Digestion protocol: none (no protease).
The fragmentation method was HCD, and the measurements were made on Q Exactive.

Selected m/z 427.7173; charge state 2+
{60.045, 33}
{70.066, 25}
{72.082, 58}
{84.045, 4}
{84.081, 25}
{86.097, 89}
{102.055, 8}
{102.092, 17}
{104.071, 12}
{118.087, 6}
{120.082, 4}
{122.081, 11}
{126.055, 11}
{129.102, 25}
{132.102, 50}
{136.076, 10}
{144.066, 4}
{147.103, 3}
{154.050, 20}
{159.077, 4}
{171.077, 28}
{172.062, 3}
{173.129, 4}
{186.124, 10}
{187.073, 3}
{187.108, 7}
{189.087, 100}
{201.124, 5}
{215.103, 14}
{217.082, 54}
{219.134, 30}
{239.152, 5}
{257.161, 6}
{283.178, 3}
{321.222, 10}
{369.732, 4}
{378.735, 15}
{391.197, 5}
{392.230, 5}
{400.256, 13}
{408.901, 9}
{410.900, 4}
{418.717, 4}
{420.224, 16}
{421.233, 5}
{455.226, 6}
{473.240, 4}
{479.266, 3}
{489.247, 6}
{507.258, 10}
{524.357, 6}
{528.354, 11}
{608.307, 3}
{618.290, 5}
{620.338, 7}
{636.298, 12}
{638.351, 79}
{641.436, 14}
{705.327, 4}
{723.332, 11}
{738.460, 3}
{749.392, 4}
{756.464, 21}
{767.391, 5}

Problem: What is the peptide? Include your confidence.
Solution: SEGKAYSL
How sure: 0.99

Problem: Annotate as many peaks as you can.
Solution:
132.102	y1+
219.134	y2+
638.351	y6+
767.391	y7+
217.082	b2+
473.240	b5+
636.298	b6+
723.332	b7+
201.124	y2-H2O+
620.338	y6-H2O+
455.226	b5-H2O+
618.290	b6-H2O+
705.327	b7-H2O+
60.045	a1+
189.087	a2+
608.307	a6+
159.077	EG-CO internal
186.124	GK internal
187.073	EG internal
257.161	GKA internal
420.224	GKAY internal
84.045	E-H2O immonium
84.081	K-NH3 immonium
86.097	L/I immonium
102.055	E immonium
136.076	Y immonium
Apparently also in the isolation window: VDIKGPKV [z=2] - y1+ 118.087, b2+ 215.103, y4+ 400.256, y5+ 528.354, y6+ 641.436, y7+ 756.464